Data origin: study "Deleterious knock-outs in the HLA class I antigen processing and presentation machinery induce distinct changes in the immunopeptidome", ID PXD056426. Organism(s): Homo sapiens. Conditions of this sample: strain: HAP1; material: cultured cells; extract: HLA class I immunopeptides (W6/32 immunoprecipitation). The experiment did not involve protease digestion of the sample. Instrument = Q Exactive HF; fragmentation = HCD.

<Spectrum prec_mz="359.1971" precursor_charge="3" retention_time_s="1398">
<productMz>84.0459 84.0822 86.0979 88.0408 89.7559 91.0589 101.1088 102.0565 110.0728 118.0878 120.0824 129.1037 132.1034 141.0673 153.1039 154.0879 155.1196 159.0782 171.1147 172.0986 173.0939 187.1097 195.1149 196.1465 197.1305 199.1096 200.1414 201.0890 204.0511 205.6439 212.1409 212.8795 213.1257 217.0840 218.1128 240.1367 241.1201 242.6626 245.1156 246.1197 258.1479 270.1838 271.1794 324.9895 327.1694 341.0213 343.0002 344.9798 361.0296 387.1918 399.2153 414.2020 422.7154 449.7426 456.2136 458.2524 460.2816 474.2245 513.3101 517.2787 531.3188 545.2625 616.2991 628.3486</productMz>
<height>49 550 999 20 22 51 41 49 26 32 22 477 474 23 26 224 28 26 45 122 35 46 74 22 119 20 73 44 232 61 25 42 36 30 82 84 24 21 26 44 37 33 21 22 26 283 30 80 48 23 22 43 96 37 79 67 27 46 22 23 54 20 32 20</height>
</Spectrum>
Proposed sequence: KEESAAKAEL [0.99]
Molecular formula: C45H78N12O18; Precursor mass error: +12.8 ppm; Backbone bonds with an ion: 6 of 9; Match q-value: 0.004; Protein: Pericentrin (PCNT, O95613); Position in protein: 1317-1326; Observed mass: 1074.569 Da; Order not fixed by the main ion series: K1-E2, K7-E9
Assigned peaks: 84.0459: imm(E-H2O); 84.0822: imm(K-NH3); 86.0979: imm(L/I); 101.1088: a1; 102.0565: imm(E); 132.1034: y1; 240.1367: b2-H2O; 241.1201: b2-NH3; 258.1479: b2; 271.1794: int(AAK); 387.1918: b3; 399.2153: b8-H2O++; 456.2136: b4-H2O; 460.2816: y4; 474.2245: b4; 513.3101: y5-H2O; 531.3188: y5; 545.2625: b5; 616.2991: b6